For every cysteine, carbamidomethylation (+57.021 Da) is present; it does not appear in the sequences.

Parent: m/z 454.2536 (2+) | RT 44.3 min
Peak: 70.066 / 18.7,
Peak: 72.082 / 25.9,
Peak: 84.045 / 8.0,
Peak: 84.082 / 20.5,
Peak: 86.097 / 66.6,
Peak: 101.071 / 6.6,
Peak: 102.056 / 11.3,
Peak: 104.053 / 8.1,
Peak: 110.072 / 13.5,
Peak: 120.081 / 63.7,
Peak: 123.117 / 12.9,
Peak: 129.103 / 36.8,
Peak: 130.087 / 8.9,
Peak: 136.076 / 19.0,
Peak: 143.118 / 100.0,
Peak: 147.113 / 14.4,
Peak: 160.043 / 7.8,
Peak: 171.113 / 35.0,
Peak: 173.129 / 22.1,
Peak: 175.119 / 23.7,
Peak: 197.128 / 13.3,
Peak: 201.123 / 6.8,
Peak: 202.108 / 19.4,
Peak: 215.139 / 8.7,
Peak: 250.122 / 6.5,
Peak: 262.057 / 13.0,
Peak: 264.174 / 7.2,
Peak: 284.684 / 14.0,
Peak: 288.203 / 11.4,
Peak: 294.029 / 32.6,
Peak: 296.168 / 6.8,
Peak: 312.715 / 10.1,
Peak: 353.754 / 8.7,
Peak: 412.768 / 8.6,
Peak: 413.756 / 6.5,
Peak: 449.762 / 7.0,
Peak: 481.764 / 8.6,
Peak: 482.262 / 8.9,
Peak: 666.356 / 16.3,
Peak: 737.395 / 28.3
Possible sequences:
1) GIAGSFTVR (0.40)
Observed mass: 906.493 Da
Identified fragments:
* 175.119 = y1
* 666.356 = y6
* 737.395 = y7
* 171.113 = b2
* 296.168 = y5-H2O²⁺
* 143.118 = a2
* 173.129 = int. TV-CO
* 201.123 = int. TV
* 72.082 = imm V
* 86.097 = imm L/I
* 120.081 = imm F

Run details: The digestion used trypsin. The peptide ions were fragmented by HCD; the mass spectrometer was Q Exactive HF-X.